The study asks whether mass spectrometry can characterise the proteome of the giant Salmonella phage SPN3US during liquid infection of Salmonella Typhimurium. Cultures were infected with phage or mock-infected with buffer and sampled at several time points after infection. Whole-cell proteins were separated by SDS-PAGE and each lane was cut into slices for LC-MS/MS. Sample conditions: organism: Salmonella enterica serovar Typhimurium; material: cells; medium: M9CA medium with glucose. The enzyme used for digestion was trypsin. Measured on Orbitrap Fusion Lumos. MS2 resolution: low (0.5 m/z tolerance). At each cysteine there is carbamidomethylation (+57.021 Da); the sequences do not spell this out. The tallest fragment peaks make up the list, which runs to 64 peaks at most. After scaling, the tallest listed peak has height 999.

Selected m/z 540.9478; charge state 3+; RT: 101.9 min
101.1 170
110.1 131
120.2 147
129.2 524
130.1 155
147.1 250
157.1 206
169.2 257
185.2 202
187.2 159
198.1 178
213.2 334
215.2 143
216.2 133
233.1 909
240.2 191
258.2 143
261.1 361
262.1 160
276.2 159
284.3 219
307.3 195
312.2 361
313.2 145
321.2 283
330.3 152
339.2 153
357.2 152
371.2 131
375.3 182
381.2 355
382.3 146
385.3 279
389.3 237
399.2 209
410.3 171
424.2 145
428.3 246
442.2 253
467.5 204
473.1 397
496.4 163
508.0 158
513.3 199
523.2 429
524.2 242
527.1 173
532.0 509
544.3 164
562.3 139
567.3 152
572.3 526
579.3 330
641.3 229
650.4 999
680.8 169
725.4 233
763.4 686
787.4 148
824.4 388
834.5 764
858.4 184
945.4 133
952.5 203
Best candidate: M[Oxidation]IPDVSQALAW[Trp->Kynurenin]LEK
ID confidence: 90%
Modified residues: oxidation on M1 and oxidation to kynurenine on W11
Chemical formula: C72H117N17O23S
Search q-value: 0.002
Observed mass: 1619.822 Da
What each peak is: y1-H2O at 129.2; y1 at 147.1; a2 at 233.1; b2 at 261.1; y2 at 276.2; a3 or b6++ at 330.3; y3-H2O at 371.2; b7-H2O++ at 385.3; y3 at 389.3; a5 at 544.3; y4-NH3 at 562.3; b5 at 572.3; y4 at 579.3; b6-H2O at 641.3; y5 at 650.4; y12++ at 680.8; y6 at 763.4; b7 at 787.4; y7 at 834.5; b8 at 858.4